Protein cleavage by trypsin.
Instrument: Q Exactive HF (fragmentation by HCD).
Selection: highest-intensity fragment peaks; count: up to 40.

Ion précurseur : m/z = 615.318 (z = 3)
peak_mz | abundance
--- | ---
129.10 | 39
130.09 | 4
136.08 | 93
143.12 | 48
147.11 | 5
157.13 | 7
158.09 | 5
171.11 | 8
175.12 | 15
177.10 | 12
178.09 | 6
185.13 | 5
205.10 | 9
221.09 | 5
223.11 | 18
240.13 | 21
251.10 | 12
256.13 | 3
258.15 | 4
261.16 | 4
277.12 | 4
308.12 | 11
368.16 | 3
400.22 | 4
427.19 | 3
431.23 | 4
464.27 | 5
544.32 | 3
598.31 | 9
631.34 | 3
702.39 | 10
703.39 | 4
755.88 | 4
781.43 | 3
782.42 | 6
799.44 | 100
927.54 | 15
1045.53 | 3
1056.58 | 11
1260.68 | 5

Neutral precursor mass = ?
From (m/z − 1.00728) × 3 we get 1842.932 Da.

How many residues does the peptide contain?
Residue count: 16.

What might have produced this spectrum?
GIYSYGFEKPSAIQQR (prob. 99%)

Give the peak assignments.
imm. Y	136.08
a2	143.12
int. AI-CO	157.13
y1-NH3	158.09
b2	171.11
y1	175.12
int. GF-CO	177.10
int. AI	185.13
int. GF	205.10
int. YG	221.09
int. YS-CO	223.11
int. EK-H2O	240.13
int. YS	251.10
int. PSA	256.13
int. EK	258.15
int. FE	277.12
int. SYG	308.12
int. YGF	368.16
y7^2	400.22
y3	431.23
y8^2	464.27
y4	544.32
y6	702.39
y13^2	755.88
y7-H2O	781.43
y7-NH3	782.42
y7	799.44
y8	927.54
y9	1056.58

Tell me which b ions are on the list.
b2.